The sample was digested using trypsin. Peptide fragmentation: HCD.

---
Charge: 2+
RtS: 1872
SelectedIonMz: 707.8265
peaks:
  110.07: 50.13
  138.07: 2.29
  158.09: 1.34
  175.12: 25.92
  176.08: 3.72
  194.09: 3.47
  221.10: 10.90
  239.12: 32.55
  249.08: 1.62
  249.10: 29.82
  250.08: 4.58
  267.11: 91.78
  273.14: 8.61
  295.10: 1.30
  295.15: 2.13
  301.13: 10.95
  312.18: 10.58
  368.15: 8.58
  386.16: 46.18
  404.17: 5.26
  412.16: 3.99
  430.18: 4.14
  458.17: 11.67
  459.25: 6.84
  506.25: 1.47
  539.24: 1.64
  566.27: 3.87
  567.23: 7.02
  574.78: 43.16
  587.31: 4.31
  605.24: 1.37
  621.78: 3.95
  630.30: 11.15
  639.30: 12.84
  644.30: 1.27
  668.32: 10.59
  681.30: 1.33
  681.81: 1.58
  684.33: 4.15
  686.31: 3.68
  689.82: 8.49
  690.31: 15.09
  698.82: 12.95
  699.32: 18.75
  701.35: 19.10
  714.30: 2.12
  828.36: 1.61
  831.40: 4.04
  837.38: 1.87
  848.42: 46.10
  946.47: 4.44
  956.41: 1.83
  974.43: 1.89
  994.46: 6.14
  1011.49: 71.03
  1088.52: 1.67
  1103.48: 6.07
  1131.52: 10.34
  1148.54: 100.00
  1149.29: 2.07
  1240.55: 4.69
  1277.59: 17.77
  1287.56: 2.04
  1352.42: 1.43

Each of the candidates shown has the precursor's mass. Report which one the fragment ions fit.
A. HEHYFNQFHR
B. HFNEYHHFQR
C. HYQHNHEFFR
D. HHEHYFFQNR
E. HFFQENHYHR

The answer is HEHYFNQFHR, option A. Totals of matched b and y ions: 18 for A, 5 for B, 5 for C, 7 for D and 6 for E.

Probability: 0.99
Fragment matches: 175.12 = y1+, 312.18 = y2+, 459.25 = y3+, 587.31 = y4+, 701.35 = y5+, 848.42 = y6+, 1011.49 = y7+, 506.25 = y7++, 1148.54 = y8+, 574.78 = y8++, 1277.59 = y9+, 639.30 = y9++, 267.11 = b2+, 404.17 = b3+, 567.23 = b4+, 714.30 = b5+, 956.41 = b7+, 1103.48 = b8+, 158.09 = y1-NH3+, 295.15 = y2-NH3+, 684.33 = y5-NH3+, 831.40 = y6-NH3+, 994.46 = y7-NH3+, 1131.52 = y8-NH3+, 566.27 = y8-NH3++, 630.30 = y9-H2O++, 249.10 = b2-H2O+, 386.16 = b3-H2O+, 239.12 = a2+, 539.24 = a4+, 686.31 = a5+, 698.82 = p-H2O++, 699.32 = p-NH3++, 273.14 = HY-CO internal, 301.13 = HY internal, 412.16 = EHY-H2O internal, 430.18 = EHY internal, 110.07 = immonium H